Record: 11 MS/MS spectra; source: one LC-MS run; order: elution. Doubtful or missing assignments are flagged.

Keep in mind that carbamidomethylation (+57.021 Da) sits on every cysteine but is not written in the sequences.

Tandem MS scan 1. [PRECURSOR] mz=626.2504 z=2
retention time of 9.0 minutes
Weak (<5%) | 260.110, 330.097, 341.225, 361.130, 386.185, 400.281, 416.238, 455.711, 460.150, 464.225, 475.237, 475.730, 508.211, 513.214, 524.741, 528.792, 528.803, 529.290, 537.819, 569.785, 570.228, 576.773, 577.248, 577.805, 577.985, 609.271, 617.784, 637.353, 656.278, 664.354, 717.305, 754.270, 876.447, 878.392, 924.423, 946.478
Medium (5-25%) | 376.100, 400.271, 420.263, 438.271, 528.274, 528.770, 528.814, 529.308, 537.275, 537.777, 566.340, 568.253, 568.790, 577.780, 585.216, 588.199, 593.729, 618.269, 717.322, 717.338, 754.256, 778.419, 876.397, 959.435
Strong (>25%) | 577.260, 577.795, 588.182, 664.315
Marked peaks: y3 at 400.271, y5 at 664.315, y7 at 876.397, b3 at 376.100, b5 at 588.182, y5-H3PO4 at 566.340, y7-H3PO4 at 778.419, y8-H3PO4 at 959.435, b7-H3PO4 at 754.256, p-H3PO4(2+) at 577.260
Likeliest peptide: HGT[+79.9663]PDPS[+79.9663]PRK
How sure: highly likely, 90%
Runners-up: nothing close
Formula: C46H76N16O21P2; Share of listed intensity explained: 42%; Cleavages seen: 3 of 9; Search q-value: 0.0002; Order not fixed by the main ion series: H1-T3, P4-D5, P6-S7, P8-K10

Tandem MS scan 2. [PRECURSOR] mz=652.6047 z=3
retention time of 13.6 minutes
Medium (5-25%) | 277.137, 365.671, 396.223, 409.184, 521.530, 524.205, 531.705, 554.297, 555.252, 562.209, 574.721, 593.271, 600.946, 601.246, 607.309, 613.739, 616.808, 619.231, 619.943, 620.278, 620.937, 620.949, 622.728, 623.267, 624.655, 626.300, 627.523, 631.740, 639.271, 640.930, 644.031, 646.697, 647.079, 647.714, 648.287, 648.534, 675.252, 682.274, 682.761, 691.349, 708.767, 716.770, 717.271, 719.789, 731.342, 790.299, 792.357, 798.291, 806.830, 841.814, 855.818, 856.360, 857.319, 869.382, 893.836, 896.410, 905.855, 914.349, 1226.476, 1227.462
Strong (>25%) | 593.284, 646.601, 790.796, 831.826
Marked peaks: y5 at 607.309, y8 at 896.410, y10 at 1226.476, y10(2+) at 613.739, y11(2+) at 682.274, y14(2+) at 831.826, b5 at 593.284, b6(2+) at 365.671, b10(2+) at 631.740, b11(2+) at 675.252, b13(2+) at 790.299, b14(2+) at 855.818, y7-NH3 at 792.357, b10-H2O(2+) at 622.728, b12-H2O(2+) at 716.770, b12-NH3(2+) at 717.271, p-H3PO4(3+) at 619.943, p-H2O(3+) at 646.601, p-H3PO4(3+) iso1 at 620.278
Likeliest peptide: HRPSDHSY[+79.9663]SDSTEMVK
How sure: highly likely, 95%
Runners-up: nothing close
Formula: C77H119N24O32PS; Share of listed intensity explained: 43%; Cleavages seen: 8 of 15; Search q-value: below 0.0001; Order not fixed by the main ion series: H1-R2, P3-D5, S7-Y8, S9-D10, T12-E13, V15-K16

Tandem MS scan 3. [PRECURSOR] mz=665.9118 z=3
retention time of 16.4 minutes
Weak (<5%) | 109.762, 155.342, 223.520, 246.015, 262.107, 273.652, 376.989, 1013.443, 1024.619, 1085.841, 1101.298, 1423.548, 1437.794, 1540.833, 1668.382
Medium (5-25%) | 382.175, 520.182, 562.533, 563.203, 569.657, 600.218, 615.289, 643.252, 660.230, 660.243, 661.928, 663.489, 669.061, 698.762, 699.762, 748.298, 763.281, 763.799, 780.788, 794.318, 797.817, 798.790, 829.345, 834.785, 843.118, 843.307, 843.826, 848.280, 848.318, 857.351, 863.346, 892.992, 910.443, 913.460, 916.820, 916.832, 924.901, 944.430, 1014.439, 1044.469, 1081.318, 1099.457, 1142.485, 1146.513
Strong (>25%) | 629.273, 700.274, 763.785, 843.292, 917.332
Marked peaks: y6 at 848.318, y10(2+) at 698.762, y11(2+) at 763.281, y12(2+) at 843.292, y12(3+) at 562.533, y13(2+) at 916.832, b4 at 600.218, y12-NH3(2+) at 834.785, p-NH3(3+) at 660.230, y11(2+) iso1 at 763.785
Likeliest peptide: YFCENCHHY[+79.9663]TEAER
How sure: highly likely, 90%
Runners-up: nothing close
Formula: C81H111N24O30PS2; Share of listed intensity explained: 27%; Cleavages seen: 5 of 13; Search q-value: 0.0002; Order not fixed by the main ion series: N5-H8, Y9-R14

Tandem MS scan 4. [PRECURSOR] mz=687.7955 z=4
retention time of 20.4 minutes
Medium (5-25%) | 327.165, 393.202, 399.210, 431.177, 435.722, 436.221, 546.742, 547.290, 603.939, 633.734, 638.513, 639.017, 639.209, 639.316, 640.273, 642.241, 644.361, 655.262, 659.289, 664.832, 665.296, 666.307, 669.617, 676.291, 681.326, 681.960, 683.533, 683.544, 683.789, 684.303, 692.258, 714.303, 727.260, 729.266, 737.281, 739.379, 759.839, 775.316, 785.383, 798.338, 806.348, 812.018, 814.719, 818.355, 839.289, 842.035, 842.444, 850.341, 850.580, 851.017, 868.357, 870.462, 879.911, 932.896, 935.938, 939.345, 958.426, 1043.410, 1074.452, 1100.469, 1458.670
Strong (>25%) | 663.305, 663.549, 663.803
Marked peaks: y5 at 547.290, y6 at 644.361, y8 at 870.462, y8(2+) at 435.722, y13(2+) at 664.832, y17(3+) at 603.939, y24(3+) at 850.341, b7 at 737.281, b9 at 939.345, b7-H3PO4 at 639.316, p-H3PO4(4+) at 663.305, p-NH3(4+) at 683.533, y8(2+) iso1 at 436.221, p-H3PO4(4+) iso1 at 663.549, p-H3PO4(4+) iso2 at 663.803, p-NH3(4+) iso1 at 683.789
Likeliest peptide: KAPS[+79.9663]ASDSDS[+79.9663]KADSDGAKPEPVAMAR
How sure: less likely, 25%
Runners-up: KAPSAS[+79.9663]DSDS[+79.9663]KADSDGAKPEPVAMAR (less likely, 20%); KAPSAS[+79.9663]DS[+79.9663]DSKADSDGAKPEPVAMAR (less likely, 5%)

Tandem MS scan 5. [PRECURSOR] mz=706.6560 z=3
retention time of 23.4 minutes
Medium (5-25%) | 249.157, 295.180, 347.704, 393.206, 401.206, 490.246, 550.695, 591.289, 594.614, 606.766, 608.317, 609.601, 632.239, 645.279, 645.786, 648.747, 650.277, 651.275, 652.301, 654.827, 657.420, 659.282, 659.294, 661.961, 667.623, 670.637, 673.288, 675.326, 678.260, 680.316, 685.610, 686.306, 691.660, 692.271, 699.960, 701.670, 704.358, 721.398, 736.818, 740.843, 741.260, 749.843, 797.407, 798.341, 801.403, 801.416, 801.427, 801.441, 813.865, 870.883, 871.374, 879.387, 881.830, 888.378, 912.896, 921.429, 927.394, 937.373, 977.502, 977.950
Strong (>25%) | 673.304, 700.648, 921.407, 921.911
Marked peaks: y7 at 704.358, y8 at 801.416, y8(2+) at 401.206, y11(2+) at 606.766, y14(2+) at 813.865, y15(2+) at 870.883, y16(2+) at 921.407, y17(2+) at 977.950, y17(3+) at 652.301, b10(2+) at 659.282, y16-NH3(2+) at 912.896, b10-H2O(2+) at 650.277, b15-NH3(2+) at 871.374, a2 at 249.157, p-H2O(3+) at 700.648, y16(2+) iso1 at 921.911
Likeliest peptide: YLTNEREPY[+79.9663]APGTEGNVK
How sure: highly likely, 90%
Runners-up: nothing close
Formula: C89H137N24O34P; Share of listed intensity explained: 44%; Cleavages seen: 7 of 17; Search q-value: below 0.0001; Order not fixed by the main ion series: E5-E7, P8-A10, G12-K18

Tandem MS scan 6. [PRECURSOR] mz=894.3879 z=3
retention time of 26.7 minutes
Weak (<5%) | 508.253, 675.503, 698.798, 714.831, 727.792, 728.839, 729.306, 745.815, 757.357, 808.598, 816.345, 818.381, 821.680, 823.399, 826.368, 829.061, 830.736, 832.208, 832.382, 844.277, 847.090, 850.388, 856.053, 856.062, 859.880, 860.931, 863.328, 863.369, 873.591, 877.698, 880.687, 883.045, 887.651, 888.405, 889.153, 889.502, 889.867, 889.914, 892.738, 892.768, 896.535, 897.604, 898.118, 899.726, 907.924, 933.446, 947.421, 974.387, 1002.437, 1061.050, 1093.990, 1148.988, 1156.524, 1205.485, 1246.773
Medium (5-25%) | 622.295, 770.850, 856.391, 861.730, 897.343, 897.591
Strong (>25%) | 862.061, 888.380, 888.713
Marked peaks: b5 at 622.295, b19(2+) at 1205.485, y7-H3PO4 at 897.343, b8-H2O at 933.446, b19-H3PO4(2+) at 1156.524, p-H3PO4(3+) at 861.730, p-H2O(3+) at 888.380, p-NH3(3+) at 888.713, p-H3PO4(3+) iso1 at 862.061
Likeliest peptide: QQDLHLESPQRQPEY[+79.9663]SPES[+79.9663]PR
How sure: less likely, 15%
Runners-up: QQDLHLESPQRQPEYS[+79.9663]PES[+79.9663]PR (less likely, 15%); QQDLHLESPQRQPEY[+79.9663]S[+79.9663]PESPR (less likely, 15%); QQDLHLES[+79.9663]PQRQPEYSPES[+79.9663]PR (less likely, 5%)

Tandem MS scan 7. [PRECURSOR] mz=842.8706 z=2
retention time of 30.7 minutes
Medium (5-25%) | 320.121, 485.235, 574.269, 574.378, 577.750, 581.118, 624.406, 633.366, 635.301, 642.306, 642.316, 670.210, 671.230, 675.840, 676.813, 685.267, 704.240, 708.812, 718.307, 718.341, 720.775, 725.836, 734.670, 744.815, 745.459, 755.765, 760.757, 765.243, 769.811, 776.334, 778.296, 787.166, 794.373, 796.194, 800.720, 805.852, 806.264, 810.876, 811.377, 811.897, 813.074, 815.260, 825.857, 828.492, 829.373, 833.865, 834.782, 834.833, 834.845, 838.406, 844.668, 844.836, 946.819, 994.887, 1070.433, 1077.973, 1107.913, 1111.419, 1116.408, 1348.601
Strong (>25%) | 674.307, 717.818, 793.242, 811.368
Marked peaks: y6 at 745.459, y10(2+) at 674.307, y11(2+) at 717.818, b6 at 793.242, b12(2+) at 769.811, y7-CH4SO at 828.492, y10-CH4SO(2+) at 642.306, y11-H2O(2+) at 708.812, b3-H2O at 320.121, a6 at 765.243, p-H2O(2+) at 833.865
Likeliest peptide: SYSPY[+79.9663]DM[+15.9949]LESIRK
How sure: highly likely, 90%
Runners-up: nothing close
Formula: C70H110N17O27PS; Share of listed intensity explained: 33%; Cleavages seen: 5 of 12; Order not fixed by the main ion series: S1-Y2, P4-D6, L8-R12

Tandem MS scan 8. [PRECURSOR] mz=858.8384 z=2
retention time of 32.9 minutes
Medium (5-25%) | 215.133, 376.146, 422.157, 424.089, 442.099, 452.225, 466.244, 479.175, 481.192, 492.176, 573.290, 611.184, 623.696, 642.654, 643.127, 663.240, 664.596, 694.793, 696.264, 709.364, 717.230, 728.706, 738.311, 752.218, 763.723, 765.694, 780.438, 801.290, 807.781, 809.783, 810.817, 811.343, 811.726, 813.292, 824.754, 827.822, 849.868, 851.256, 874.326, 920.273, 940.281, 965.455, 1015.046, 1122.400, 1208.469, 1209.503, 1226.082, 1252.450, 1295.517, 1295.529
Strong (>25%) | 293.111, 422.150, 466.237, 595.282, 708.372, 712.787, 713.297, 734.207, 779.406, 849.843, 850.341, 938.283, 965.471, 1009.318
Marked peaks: y4 at 466.244, y5 at 595.282, y6 at 708.372, y7 at 779.406, y9 at 965.471, y11 at 1295.529, y12(2+) at 712.787, b2 at 293.111, b3 at 422.157, b5 at 752.218, b7 at 938.283, b8 at 1009.318, b9 at 1122.400, b5-H2O at 734.207, b7-H2O at 920.273, p-H2O(2+) at 849.843, p-NH3(2+) at 850.341
Likeliest peptide: YEESY[+79.9663]GEALEGFSR
How sure: highly likely, 90%
Runners-up: nothing close
Formula: C72H102N17O30P; Share of listed intensity explained: 46%; Cleavages seen: 7 of 13; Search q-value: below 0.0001; Order not fixed by the main ion series: Y1-E2, S4-Y5, G6-E7, G11-R14

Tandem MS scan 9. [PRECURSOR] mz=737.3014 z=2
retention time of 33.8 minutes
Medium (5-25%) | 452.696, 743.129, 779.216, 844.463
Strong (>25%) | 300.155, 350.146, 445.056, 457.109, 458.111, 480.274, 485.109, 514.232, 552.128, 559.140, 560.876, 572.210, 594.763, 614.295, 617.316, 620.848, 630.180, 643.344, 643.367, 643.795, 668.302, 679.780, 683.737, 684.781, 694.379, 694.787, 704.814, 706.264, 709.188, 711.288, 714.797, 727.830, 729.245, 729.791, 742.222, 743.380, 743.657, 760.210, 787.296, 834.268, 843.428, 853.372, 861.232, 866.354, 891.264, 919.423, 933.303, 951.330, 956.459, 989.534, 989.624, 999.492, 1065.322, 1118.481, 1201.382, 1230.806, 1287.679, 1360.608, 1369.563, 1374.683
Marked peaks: y4 at 480.274, y5 at 643.344, y7 at 843.428, b6 at 760.210, b4-NH3 at 485.109, b6-H2O at 742.222
Likeliest peptide: S[+79.9663]NGYEEAYSVFK
How sure: more likely than not, 70%
Runners-up: SNGY[+79.9663]EEAYSVFK (less likely, 15%)

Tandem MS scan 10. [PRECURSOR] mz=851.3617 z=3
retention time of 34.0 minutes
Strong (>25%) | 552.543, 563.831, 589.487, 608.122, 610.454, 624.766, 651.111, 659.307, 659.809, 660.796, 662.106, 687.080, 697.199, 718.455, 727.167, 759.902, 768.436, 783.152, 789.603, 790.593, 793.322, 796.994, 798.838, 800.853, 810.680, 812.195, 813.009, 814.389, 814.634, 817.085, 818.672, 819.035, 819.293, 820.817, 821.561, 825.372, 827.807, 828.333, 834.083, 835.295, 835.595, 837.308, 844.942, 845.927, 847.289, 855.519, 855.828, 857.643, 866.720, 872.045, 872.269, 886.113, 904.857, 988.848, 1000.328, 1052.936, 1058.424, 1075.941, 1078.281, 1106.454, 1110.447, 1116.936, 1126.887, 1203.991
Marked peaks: b18(2+) at 1052.936, b19(2+) at 1110.447, b12-H3PO4(2+) at 659.307, b12-H3PO4(2+) iso1 at 659.809
Likeliest peptide: DIQRPDSEHGLS[+79.9663]PDSENFDWK
How sure: less likely, 35%
Runners-up: DIQRPDS[+79.9663]EHGLSPDSENFDWK (less likely, 15%); DIQRPDSEHGLSPDS[+79.9663]ENFDWK (less likely, 10%)

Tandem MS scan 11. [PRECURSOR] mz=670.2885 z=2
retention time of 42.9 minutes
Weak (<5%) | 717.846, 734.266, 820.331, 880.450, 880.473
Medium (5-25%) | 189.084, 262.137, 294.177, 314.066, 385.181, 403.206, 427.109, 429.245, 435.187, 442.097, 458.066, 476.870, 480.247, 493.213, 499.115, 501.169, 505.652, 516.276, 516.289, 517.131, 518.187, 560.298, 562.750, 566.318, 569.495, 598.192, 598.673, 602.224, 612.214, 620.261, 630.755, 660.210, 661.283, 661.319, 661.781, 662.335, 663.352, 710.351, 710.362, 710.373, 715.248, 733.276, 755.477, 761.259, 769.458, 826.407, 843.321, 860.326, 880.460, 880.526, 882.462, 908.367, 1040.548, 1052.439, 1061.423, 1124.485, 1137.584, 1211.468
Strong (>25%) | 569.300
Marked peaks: y2 at 262.137, y4 at 480.247, y6 at 710.351, y8 at 880.460, b4 at 517.131, b6 at 761.259, b7 at 860.326, b3-H2O at 442.097, b4-H2O at 499.115, b5-H2O at 612.214, a2 at 189.084, p-H2O(2+) at 661.283, p-NH3(2+) at 661.781
Likeliest peptide: TDY[+79.9663]GLMVFADK
How sure: almost certain, 98%
Runners-up: nothing close
Formula: C57H87N12O21PS; Share of listed intensity explained: 20%; Cleavages seen: 6 of 10; Order not fixed by the main ion series: T1-Y3, F8-A9, D10-K11

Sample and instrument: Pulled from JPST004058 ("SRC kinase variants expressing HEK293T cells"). Sample from Homo sapiens. Conditions of this sample: strain: HEK293T; material: cell lysate; extract: TiO2 phosphopeptide enrichment. Proteins were cut into peptides with trypsin.